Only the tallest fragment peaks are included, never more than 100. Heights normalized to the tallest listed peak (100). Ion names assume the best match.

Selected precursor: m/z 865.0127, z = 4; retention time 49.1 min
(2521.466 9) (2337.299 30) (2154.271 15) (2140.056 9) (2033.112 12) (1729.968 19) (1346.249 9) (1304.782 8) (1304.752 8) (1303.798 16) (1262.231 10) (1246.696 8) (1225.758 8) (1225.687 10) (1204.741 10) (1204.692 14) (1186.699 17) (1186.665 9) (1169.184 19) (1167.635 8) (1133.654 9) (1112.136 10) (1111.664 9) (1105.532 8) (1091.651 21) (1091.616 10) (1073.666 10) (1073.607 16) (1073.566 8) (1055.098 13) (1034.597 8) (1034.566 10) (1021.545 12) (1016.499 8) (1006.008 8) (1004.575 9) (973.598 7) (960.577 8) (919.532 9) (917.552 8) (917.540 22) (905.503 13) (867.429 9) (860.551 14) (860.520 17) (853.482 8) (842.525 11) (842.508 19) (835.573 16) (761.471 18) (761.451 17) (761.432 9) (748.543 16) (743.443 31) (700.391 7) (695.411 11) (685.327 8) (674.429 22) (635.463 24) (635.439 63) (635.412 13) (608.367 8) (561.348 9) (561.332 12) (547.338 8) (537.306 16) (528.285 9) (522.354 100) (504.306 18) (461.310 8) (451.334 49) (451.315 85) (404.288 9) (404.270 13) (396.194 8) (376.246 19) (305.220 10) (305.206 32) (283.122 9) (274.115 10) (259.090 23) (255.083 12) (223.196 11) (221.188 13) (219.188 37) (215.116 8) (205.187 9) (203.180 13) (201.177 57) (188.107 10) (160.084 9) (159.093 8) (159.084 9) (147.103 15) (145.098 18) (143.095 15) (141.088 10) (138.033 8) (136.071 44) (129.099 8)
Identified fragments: b1 (376.246), y1 (451.315), b2 (504.306), y2 (522.354), b3 (561.332), y3 (635.439), b4 (674.429), b5-H2O (743.443), b5 (761.451), y5 (835.573), b6-H2O (842.508), b6 (860.520), b7 (917.540), b8 (1004.575), b15++ (1055.098), b9-H2O (1073.607), b9 (1091.616), b10-H2O (1186.665), b10 (1204.692), b18++ (1225.687), y18-NH3++ (1262.231), b21-H2O++ (1346.249), y14 (2154.271), b17 (2337.299)
Interpretation: (+304.21)-AQGLSVGSSLVEEDK(+304.21)LDLATSLLAK(+304.21)
How sure: confident
Modified residues: an iTRAQ 8-plex tag on the N-terminus, an iTRAQ 8-plex tag on K15 and an iTRAQ 8-plex tag on K25; Precursor error: +10.5 ppm; Cleavages seen: 18 of 24; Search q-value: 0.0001; Order taken from the database: E12-K15, L16-D17, A19-T20, S21-L22

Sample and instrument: Sample: Arachis hypogaea. Sample details: run type: fraction series; material: shell; extract: high-pH reversed-phase peptide fraction; itraq channels: mixed treatment conditions. The proteins had been digested by trypsin. The experiment used TripleTOF 5600 as its mass spectrometer.